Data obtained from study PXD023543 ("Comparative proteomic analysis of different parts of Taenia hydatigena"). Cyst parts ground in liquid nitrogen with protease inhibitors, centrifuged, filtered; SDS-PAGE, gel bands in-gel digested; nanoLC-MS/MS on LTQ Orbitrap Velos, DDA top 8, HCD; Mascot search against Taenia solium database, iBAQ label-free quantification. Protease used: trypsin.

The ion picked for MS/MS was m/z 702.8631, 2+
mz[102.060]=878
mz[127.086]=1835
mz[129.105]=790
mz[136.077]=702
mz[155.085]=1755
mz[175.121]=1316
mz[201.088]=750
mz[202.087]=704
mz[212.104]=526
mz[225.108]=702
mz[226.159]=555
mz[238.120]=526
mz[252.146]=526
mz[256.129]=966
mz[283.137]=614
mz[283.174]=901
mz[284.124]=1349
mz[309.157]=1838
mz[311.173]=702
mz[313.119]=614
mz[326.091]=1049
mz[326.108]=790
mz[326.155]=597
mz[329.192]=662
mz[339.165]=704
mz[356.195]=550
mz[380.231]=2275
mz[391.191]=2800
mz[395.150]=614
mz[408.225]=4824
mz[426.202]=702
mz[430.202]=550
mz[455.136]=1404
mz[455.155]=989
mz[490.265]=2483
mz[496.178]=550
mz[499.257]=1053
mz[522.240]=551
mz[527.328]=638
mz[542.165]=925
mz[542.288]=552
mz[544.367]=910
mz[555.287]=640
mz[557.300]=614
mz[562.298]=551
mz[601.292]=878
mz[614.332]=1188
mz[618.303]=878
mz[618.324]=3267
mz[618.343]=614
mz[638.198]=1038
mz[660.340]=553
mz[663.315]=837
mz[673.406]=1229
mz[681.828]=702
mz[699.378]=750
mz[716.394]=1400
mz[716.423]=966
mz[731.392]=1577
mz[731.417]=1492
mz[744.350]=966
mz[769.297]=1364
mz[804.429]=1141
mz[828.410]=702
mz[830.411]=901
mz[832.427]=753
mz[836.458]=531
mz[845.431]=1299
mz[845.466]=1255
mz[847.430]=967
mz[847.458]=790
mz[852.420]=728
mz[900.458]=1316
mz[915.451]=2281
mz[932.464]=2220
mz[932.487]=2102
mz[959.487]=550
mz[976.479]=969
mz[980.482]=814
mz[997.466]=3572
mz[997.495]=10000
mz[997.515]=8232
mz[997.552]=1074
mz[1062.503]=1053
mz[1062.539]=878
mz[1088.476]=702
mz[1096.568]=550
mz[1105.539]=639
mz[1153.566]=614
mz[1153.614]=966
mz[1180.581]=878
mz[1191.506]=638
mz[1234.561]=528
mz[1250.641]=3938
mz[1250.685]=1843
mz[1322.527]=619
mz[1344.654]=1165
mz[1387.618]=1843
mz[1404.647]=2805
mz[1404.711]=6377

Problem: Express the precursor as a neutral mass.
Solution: In daltons, 1403.712, from (m/z − 1.00728) × 2.

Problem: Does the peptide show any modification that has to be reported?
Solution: No, there is none to report.

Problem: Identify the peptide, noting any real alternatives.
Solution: GPPGVPGTQGPVGER
How sure: 0.99

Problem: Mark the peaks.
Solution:
127.086 a2
155.085 b2
175.121 y1
238.120 int. PGT-H2O
256.129 int. PGT
309.157 b4
311.173 int. GVPG
380.231 a5
408.225 b5
499.257 y10(2+)
557.300 y5
562.298 b7
614.332 y6
830.411 b10-H2O
900.458 y9
980.482 y10-NH3
997.515 y10
1096.568 y11
1153.614 y12
1250.641 y13

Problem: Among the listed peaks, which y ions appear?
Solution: y1, y5, y6, y9, y10, y11, y12 and y13.